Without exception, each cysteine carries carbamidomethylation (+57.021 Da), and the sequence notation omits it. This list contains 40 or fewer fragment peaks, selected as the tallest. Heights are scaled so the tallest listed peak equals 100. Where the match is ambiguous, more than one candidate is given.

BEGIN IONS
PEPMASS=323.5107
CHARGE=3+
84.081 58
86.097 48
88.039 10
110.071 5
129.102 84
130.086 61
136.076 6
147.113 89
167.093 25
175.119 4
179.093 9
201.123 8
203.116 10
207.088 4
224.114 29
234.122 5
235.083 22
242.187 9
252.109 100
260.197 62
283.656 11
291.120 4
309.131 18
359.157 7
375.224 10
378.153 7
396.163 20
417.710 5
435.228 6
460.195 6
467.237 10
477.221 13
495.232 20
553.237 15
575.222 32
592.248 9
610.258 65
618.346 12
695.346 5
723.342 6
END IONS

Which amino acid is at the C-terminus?
Lysine (K).

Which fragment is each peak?
84.081 is immonium K-NH3; 86.097 is immonium L/I; 88.039 is immonium D; 129.102 is y1-H2O; 130.086 is y1-NH3; 147.113 is y1; 467.237 is a4; 477.221 is b4-H2O; 495.232 is b4; 592.248 is b5-H2O; 610.258 is b5; 695.346 is a6; 723.342 is b6

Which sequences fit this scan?
- T(ph)KGKDLVK	almost certain

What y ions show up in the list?
y1.

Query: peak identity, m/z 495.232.
What appears at m/z 495.232 is b4, namely the first 4 residues (TKGK), charge 1+.

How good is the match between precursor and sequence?
The calculated value is m/z 323.5107, and the resulting error is -0.1 ppm.